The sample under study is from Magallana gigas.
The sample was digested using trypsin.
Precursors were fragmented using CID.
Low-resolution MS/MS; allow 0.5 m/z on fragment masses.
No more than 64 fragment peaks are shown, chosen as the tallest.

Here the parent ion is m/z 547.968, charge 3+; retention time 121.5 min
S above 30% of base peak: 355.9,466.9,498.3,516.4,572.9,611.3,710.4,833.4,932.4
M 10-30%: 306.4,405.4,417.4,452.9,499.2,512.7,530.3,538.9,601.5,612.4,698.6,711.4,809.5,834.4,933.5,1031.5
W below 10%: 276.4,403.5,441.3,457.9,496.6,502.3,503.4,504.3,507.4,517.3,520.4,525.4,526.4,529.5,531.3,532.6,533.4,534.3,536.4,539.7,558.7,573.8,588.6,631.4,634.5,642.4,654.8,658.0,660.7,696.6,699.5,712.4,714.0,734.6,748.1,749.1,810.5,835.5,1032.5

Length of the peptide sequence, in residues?
14 residues in total.

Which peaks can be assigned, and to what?
y3 at 441.3; y4 at 498.3; y5 at 611.3; y5++ at 306.4; y6 at 710.4; y6++ at 355.9; y7 at 809.5; y7++ at 405.4; y9++ at 512.7; y12++ at 698.6; b7 at 833.4; b7++ at 417.4; b8 at 932.4; b8++ at 466.9; b9 at 1031.5; b9++ at 516.4; b10++ at 572.9; b11++ at 601.5; y4 isotope at 499.2; y5 isotope at 612.4; y6 isotope at 711.4; y7 isotope at 810.5; b7 isotope at 834.4; b8 isotope at 933.5; b9 isotope at 1032.5

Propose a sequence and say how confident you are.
{"FVEKDDVVVIGFFK": 0.99}

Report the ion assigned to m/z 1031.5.
The peak at m/z 1031.5 comes from b9, that is, the first 9 residues (FVEKDDVVV), charge 1+.

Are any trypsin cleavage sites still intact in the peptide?
1, located after K4.

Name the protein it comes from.
Protein disulfide-isomerase (CGI_10026048, K1Q6X5), residues 144 to 157 (other genes whose proteins hold it: 5).